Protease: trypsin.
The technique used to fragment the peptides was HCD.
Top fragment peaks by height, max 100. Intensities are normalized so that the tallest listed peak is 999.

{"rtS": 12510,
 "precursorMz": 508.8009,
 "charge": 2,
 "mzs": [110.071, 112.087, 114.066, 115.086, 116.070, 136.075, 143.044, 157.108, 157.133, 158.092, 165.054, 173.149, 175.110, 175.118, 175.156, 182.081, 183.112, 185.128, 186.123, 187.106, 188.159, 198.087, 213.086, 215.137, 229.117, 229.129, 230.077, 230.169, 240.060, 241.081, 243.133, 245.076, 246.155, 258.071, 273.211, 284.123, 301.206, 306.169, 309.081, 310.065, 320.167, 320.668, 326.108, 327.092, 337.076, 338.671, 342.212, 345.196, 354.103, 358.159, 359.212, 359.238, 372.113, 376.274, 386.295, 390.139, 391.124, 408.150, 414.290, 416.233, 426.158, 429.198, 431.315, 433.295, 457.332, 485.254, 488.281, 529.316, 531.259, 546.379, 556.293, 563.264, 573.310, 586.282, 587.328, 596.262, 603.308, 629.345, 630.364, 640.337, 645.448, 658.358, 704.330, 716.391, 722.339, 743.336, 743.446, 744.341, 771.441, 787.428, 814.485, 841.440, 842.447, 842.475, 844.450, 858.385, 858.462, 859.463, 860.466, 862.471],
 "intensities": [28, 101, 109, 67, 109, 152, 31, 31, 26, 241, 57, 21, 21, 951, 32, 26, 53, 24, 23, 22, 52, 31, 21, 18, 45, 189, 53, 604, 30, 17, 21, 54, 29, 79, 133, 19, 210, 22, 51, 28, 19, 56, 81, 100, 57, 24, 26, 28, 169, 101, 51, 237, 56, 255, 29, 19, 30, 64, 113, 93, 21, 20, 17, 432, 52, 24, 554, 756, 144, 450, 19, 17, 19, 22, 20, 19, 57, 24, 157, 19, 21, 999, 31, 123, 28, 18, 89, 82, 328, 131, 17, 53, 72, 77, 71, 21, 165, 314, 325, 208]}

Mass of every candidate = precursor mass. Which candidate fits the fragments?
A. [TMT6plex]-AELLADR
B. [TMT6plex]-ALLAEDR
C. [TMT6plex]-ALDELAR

Final answer: C, [TMT6plex]-ALDELAR. The number of matched b and y ions is 4 for A, 6 for B and 12 for C.

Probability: 99%
Identified fragments: 175.118 y1, 246.155 y2, 359.238 y3, 488.281 y4, 603.308 y5, 716.391 y6, 301.206 b1, 414.290 b2, 529.316 b3, 658.358 b4, 771.441 b5, 842.475 b6, 157.108 y1-H2O, 158.092 y1-NH3, 229.129 y2-NH3, 342.212 y3-NH3, 586.282 y5-NH3, 273.211 a1, 386.295 a2, 630.364 a4, 743.446 a5, 814.485 a6, 157.133 LA-CO internal, 185.128 LA internal, 215.137 EL-CO internal, 229.117 LD internal, 243.133 EL internal, 245.076 DE internal, 358.159 LDE internal, 429.198 DELA internal, 112.087 immonium R-NH3, 230.169 whole tag